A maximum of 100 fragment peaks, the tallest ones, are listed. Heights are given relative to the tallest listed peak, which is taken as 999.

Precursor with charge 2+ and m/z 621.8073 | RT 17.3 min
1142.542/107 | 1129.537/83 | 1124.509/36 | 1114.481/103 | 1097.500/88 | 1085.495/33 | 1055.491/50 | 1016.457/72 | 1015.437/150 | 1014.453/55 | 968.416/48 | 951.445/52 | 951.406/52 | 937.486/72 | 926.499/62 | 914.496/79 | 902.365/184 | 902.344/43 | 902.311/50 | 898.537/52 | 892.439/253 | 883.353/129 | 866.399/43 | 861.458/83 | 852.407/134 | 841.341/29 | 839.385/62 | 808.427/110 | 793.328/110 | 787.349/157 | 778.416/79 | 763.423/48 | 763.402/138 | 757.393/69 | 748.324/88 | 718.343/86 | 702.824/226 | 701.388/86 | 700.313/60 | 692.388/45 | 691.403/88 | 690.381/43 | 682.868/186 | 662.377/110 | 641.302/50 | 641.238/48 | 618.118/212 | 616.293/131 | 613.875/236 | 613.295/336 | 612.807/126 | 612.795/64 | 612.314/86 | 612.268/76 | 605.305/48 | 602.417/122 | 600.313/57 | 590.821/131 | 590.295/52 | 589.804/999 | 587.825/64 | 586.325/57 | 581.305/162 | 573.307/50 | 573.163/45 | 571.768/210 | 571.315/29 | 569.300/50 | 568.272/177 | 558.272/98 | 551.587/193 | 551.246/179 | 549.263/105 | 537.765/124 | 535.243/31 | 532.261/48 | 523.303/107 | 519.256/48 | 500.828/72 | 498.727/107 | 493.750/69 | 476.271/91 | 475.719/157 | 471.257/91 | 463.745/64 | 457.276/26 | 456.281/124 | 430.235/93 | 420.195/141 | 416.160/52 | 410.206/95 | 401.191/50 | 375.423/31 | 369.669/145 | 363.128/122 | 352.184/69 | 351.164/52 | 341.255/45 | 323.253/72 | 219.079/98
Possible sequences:
1. KVLDSFSN(deam)GM(ox)K (prob. 35%)
Measured neutral mass: 1241.600 Da
Ions assigned: 351.164 [y(3)] | 902.365 [y(8)] | 1015.437 [y(9)] | 341.255 [b(3)] | 456.281 [b(4)] | 690.381 [b(6)] | 892.439 [b(8)] | 951.445 [y(9)-CH4SO] | 589.804 [parent-CH4SO++] | 612.795 [parent-H2O++] | 613.295 [parent-NH3++]

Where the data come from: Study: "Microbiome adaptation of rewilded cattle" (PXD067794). Sample organism: Bos taurus. The proteins had been digested by trypsin. Acquisition was done on timsTOF Pro.